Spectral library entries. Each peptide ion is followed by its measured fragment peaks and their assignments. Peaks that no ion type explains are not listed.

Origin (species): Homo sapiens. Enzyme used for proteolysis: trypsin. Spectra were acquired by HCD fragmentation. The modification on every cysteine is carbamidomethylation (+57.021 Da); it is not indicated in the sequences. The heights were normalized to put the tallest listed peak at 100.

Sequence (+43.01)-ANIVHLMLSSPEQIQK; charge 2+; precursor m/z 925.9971
[129.103,26] (y1-H2O)
[147.113,28] (y1)
[229.093,37] (b2)
[251.151,10] (int. HL)
[258.144,28] (y2-NH3)
[275.172,12] (y2)
[314.183,37] (a3)
[342.177,93] (b3)
[355.160,24] (int. PEQ)
[388.256,14] (y3)
[441.247,27] (b4)
[578.304,77] (b5)
[691.387,73] (b6)
[705.878,30] (y12++)
[742.409,52] (y6)
[755.417,10] (y13++)
[822.430,37] (b7)
[829.431,61] (y7)
[843.938,10] (b15-H2O++)
[916.478,54] (y8)
[935.509,41] (b8)
[1005.531,13] (b9-NH3)
[1029.555,62] (y9)
[1091.564,38] (b10-H2O)
[1109.580,13] (b10)
[1160.594,100] (y10)
[1273.686,76] (y11)
[1410.747,87] (y12)
[1463.744,27] (b13)
[1509.818,14] (y13)
[1576.817,23] (b14)
Confidence: 0.99

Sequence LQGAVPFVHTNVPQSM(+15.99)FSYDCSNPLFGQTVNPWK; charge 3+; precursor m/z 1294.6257
[147.112,8] (y1)
[225.124,8] (b2-NH3)
[226.119,9] (int. PQ)
[228.135,20] (int. GAV)
[242.150,34] (b2)
[256.144,8] (int. PW-CO)
[257.124,11] (int. QGA)
[284.140,16] (int. PW)
[299.172,23] (b3)
[333.195,10] (y2)
[342.215,13] (a4)
[356.193,19] (int. QGAV)
[370.208,34] (b4)
[430.245,88] (y3)
[441.283,19] (a5)
[469.278,34] (b5)
[527.268,10] (y4-NH3)
[544.288,55] (y4)
[643.352,13] (y5)
[643.851,18] (y11++)
[644.354,18] (y11++ isotope)
[744.403,32] (y6)
[872.465,11] (y7)
[929.486,91] (y8)
[949.523,8] (b9)
[1076.549,55] (y9)
[1164.614,15] (b11)
[1263.685,100] (b12)
[1286.692,93] (y11)
[1310.096,33] (y22++)
[1310.589,66] (y22++ isotope)
[1400.730,16] (y12)
[1487.765,12] (y13)
[1488.784,23] (b14)
[1698.760,8] (y29-NH3++)
[1762.819,12] (y15)
Confidence: 0.99

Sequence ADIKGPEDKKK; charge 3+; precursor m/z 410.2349
[129.103,100] (y1-H2O)
[130.087,10] (y1-NH3)
[147.113,14] (y1)
[159.077,16] (a2)
[187.072,17] (b2)
[193.642,5] (y3-NH3++)
[202.155,5] (y3++)
[242.187,6] (int. IK)
[250.663,3] (y4-H2O++)
[257.197,4] (y2-H2O)
[259.669,8] (y4++)
[275.208,7] (y2)
[348.214,10] (y9+++)
[372.717,3] (y6++)
[386.555,4] (y10+++)
[392.222,7] (y7-H2O++)
[399.151,4] (int. GPED)
[401.227,14] (y7++)
[403.303,6] (y3)
[404.231,7] (precursor-H2O+++)
[412.220,3] (int. KGPE)
[414.235,3] (int. DIKG)
[456.270,10] (y8-H2O++)
[465.275,30] (y8++)
[485.273,2] (b5)
[512.812,7] (y9-H2O++)
[518.330,6] (y4)
[521.817,25] (y9++)
[570.325,6] (y10-H2O++)
[570.823,7] (y10-NH3++)
[579.330,23] (y10++)
[744.428,4] (y6)
[783.437,9] (y7-H2O)
[801.447,30] (y7)
[929.544,3] (y8)
Confidence: 0.99

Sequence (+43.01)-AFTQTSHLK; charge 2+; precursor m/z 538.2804
[84.045,13] (imm Q-NH3)
[84.081,25] (imm K-NH3)
[86.097,52] (imm L/I)
[87.056,10] (a1)
[101.072,10] (imm Q)
[110.072,34] (imm H)
[115.050,12] (b1)
[120.081,100] (imm F)
[129.103,25] (y1-H2O)
[130.086,14] (y1-NH3)
[147.113,31] (y1)
[189.087,4] (int. TS)
[221.128,10] (int. FT-CO)
[230.115,7] (int. TQ)
[249.124,6] (int. FT)
[260.197,10] (y2)
[262.119,19] (b2)
[345.156,7] (b3-H2O)
[363.167,6] (b3)
[397.256,9] (y3)
[398.719,12] (y7-H2O++)
[407.726,16] (y7++)
[439.233,4] (int. TSHL)
[472.251,8] (y8-H2O++)
[472.755,8] (y8-H2O++ isotope)
[481.260,13] (y8++)
[484.290,11] (y4)
[529.281,6] (precursor-H2O++)
[585.333,51] (y5)
[695.389,7] (y6-H2O)
[696.369,15] (y6-NH3)
[713.395,27] (y6)
[814.442,41] (y7)
[961.506,6] (y8)
Confidence: 0.99